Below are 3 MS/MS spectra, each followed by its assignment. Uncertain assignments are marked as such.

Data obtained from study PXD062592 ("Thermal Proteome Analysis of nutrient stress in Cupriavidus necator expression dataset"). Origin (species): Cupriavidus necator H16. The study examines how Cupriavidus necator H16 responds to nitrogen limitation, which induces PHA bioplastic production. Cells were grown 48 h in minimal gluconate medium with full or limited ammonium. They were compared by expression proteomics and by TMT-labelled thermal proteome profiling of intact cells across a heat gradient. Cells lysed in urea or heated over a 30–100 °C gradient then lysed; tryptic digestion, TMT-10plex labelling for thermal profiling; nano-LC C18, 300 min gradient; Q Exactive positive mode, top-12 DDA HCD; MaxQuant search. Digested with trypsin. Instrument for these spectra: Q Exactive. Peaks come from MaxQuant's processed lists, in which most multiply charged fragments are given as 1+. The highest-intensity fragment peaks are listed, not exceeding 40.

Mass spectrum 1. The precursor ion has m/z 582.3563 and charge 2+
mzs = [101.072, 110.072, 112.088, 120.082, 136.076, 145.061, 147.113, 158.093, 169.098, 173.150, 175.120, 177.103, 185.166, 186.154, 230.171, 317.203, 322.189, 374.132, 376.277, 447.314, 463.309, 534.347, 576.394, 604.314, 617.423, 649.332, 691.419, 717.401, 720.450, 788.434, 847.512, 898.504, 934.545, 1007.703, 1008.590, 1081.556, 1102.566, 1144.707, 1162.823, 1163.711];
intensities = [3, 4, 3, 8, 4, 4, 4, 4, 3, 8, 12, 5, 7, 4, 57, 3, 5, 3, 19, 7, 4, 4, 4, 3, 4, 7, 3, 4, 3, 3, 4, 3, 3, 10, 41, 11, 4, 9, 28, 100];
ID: [TMT6plex]-STEGLAK[TMT6plex]
ID confidence: 0.80
Other contenders: another sequence or form (0.20)
Annotation: whole tag 230.171; b1 317.203; y1 376.277; y2 447.314; b4 604.314; y4 617.423; b5 717.401; b6 788.434; y6 847.512; parent 1163.711

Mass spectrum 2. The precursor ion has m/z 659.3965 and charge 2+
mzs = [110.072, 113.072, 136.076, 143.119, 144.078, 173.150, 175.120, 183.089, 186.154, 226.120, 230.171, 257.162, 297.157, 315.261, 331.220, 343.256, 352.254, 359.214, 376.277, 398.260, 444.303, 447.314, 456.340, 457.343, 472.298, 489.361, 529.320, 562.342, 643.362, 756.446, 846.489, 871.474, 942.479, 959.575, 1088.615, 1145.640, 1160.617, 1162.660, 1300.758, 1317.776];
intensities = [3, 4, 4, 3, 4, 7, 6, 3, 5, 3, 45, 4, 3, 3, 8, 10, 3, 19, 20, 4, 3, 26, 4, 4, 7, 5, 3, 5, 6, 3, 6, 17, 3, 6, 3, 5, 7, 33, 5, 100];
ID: [TMT6plex]-ELGNLDAK[TMT6plex]
ID confidence: 0.90
Other contenders: none
Modifications: a TMT 6/10/11-plex tag on the N-terminus and a TMT 6/10/11-plex tag on K8; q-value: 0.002
Annotation: whole tag 230.171; a1 331.220; b1 359.214; y1 376.277; a2 444.303; y2 447.314; b2 472.298; b3 529.320; y3 562.342; b4 643.362; b5 756.446; y6 846.489; b6 871.474; y7 959.575; parent 1317.776

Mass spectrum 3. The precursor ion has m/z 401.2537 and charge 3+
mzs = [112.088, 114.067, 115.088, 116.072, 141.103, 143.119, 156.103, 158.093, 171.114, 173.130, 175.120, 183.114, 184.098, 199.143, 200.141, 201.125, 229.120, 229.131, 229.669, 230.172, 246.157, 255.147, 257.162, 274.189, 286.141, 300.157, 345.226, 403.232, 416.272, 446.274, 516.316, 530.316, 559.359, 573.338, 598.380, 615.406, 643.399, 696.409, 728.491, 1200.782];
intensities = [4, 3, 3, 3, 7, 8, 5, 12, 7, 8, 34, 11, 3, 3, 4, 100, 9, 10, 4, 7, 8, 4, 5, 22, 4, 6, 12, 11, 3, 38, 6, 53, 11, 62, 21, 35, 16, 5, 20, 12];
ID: K[TMT6plex]GDILTVAR
ID confidence: 0.95
Other contenders: none
Modifications: a TMT 6/10/11-plex tag on K1; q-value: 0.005
Annotation: imm R-NH3 112.088; y1-NH3 158.093; y1 175.120; b2-H2O^2 199.143; y2-NH3 229.131; whole tag 230.172; y2 246.157; GDI internal 286.141; y3 345.226; y4 446.274; b3 530.316; y5 559.359; a4 615.406; b4 643.399